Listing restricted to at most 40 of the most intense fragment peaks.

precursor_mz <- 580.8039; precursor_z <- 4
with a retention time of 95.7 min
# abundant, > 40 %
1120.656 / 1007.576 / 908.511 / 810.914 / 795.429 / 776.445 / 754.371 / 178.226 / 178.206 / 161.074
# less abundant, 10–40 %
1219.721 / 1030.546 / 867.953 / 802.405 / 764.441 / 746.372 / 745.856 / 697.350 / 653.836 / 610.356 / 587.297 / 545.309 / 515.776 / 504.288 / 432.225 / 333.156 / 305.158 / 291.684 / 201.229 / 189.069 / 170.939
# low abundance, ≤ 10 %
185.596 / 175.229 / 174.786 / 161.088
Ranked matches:
1) VGLTSEILNSFEHEFLSK[GG]R (prob. 90%)
PTMs: a diglycine remnant of ubiquitin on K18
Intensity explained: 29%
Backbone bonds with an ion: 8 of 18
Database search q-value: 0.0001
Precursor neutral mass: 2319.186 Da
Stretches of unproven order: V1-E6, F11-E12, H13-E14, F15-L16, S17-R19
Marked peaks: 754.37 y11²⁺; 810.91 y12²⁺; 697.35 y10²⁺; 745.86 y11-NH3²⁺; 504.29 y3; 1030.55 y7; 802.41 y12-NH3²⁺; 515.78 y7²⁺; 587.30 b6; 653.84 y9²⁺; 764.44 y5

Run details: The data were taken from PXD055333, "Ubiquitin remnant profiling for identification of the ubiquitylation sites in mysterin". Sample origin: Homo sapiens. The sample: strain: HEK293T; material: cells; genotype: mysterin RZ finger mutant (H4509A) overexpression; extract: K-ε-GG ubiquitin remnant peptide enrichment. enzyme=trypsin. MS2 spectra: HCD, acquired on Orbitrap Fusion Lumos.